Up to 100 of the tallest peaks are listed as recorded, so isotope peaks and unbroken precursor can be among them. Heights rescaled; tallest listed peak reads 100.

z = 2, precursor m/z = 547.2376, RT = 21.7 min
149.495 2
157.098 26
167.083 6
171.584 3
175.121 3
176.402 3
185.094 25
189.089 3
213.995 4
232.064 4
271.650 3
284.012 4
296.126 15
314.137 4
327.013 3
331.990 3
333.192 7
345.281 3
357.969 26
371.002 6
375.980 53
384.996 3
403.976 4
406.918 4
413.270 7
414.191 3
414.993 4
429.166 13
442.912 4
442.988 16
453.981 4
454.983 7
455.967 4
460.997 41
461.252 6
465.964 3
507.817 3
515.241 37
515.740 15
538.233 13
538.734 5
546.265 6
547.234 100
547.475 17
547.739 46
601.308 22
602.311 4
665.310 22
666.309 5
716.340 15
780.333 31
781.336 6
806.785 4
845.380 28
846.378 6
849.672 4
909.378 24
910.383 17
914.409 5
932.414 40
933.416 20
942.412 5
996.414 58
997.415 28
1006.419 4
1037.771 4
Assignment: PSEDGM[Oxidation]QSAR, confident
Modified residues: oxidation on M6 | Molecular formula: C41H68N14O19S | Calculated monoisotopic mass: 1092.4506 Da | Share of listed intensity explained: 70% | Bonds covered: 7 of 9 | Source protein: Periodic tryptophan protein 1 homolog (PWP1, Q13610) | Residues: 58-67 | Species: Homo sapiens | Order not fixed by the main ion series: G5-M6, S8-A9
Peak annotations: 157.098: a2+, 167.083: b2-H2O+, 175.121: y1+, 185.094: b2+, 296.126: b3-H2O+, 314.137: b3+, 333.192: y3+, 429.166: b4+, 461.252: y4+, 515.241: precursor-CH4SO++, 515.740: precursor-CH4SO++ M+1, 538.233: precursor-H2O++, 538.734: precursor-H2O++ M+1, 547.234: precursor++, 547.739: precursor++ M+1, 601.308: y6-CH4SO+, 602.311: y6-CH4SO+ M+1, 665.310: y6+, 666.309: y6+ M+1, 716.340: y7-CH4SO+, 780.333: y7+, 781.336: y7+ M+1, 845.380: y8-CH4SO+, 846.378: y8-CH4SO+ M+1, 909.378: y8+, 910.383: y8+ M+1, 932.414: y9-CH4SO+, 933.416: y9-CH4SO+ M+1, 996.414: y9+, 997.415: y9+ M+1

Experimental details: The sample was sourced from Homo sapiens. Fragmented using HCD.